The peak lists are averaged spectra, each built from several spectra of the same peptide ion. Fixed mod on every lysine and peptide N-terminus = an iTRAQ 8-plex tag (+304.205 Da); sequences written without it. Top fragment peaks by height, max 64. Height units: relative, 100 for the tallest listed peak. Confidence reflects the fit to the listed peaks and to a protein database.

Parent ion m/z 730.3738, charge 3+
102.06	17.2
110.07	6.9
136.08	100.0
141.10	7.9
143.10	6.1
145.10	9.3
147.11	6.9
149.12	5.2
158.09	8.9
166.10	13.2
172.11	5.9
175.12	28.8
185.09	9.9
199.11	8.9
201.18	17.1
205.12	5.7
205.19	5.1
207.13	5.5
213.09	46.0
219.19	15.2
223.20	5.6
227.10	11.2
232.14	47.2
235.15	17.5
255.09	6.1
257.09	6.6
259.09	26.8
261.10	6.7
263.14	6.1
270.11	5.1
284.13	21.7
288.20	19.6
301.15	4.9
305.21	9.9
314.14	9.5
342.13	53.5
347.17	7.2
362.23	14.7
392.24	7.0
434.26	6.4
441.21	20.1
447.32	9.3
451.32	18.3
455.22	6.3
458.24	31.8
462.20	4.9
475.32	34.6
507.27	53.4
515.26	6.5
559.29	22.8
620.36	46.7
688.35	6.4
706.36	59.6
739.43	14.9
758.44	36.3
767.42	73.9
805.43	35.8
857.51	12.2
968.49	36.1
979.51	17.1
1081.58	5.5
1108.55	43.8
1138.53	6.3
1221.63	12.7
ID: SDLFPDEIYVFTPEGR
Confidence: confident, 99%
Molecular formula: C94[13C]7H149N22[15N]O31
Theoretical neutral mass: 2188.0995 Da
Explained intensity: 71%
Order not shown by the fragments: P5-D6, P13-E14
Assigned peaks: y1+ (175.12); y2+ (232.14); y4+ (458.24); y5+ (559.29); y6+ (706.36); y7+ (805.43); y8+ (968.49); y9+ (1081.58); b1+ (392.24); b2+ (507.27); b3+ (620.36); b4+ (767.42); b6+ (979.51); b7+ (1108.55); b8+ (1221.63); y1-NH3+ (158.09); y4-NH3+ (441.21); a4+ (739.43); internal-PD-CO (185.09); internal-TP (199.11); internal-PD (213.09); internal-PE (227.10); internal-YV-CO (235.15); internal-YV (263.14); internal-PEG (284.13); internal-PDE (342.13); internal-PDEI (455.22); E immonium (102.06); Y immonium (136.08); tag ion (305.21)

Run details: The sample under study is from Escherichia coli. Ion dissociation was performed by HCD.